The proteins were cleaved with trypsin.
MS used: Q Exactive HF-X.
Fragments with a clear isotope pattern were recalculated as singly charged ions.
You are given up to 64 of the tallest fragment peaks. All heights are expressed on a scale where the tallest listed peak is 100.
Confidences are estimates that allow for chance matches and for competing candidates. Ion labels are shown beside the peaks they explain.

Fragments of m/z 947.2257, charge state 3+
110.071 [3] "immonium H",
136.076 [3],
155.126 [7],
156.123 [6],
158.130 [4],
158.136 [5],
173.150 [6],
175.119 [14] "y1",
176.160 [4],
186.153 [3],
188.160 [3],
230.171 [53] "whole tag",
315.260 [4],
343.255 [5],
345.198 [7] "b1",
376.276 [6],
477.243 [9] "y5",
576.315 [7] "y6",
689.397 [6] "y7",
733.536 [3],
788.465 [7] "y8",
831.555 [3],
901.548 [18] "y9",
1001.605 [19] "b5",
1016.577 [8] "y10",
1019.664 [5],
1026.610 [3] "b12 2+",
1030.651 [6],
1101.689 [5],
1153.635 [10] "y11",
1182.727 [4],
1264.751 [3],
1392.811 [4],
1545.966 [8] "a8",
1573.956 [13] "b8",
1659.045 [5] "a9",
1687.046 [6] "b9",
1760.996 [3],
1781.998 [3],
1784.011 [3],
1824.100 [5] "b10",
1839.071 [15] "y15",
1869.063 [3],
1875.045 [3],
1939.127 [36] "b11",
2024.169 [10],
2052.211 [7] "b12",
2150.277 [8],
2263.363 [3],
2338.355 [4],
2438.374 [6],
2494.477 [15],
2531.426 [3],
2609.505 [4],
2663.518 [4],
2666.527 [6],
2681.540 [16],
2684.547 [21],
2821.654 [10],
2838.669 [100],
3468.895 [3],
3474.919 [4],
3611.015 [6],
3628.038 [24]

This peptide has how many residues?
Its length is 20 residues.

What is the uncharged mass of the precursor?
The neutral mass is 2838.655 Da, from (m/z − 1.00728) × 3.

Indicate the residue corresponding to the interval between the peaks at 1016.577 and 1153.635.
The interval measures 137.058 and matches histidine (H), residue mass 137.059.

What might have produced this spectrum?
1. (+229.16)-DAK(+229.16)LDK(+229.16)SQIHDIVLVGGSTR, probability 0.99

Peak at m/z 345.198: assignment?
Ion: b1. m/z: 345.198. Corresponds to the first residue (D), charge 1+.

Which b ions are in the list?
b1, b5, b8, b9, b10, b11 and b12.

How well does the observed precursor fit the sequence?
The calculated m/z is 947.2251, so the error is +0.6 ppm.

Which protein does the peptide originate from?
Heat shock cognate 71 kDa protein (HSPA8, P11142), residues 323 to 342.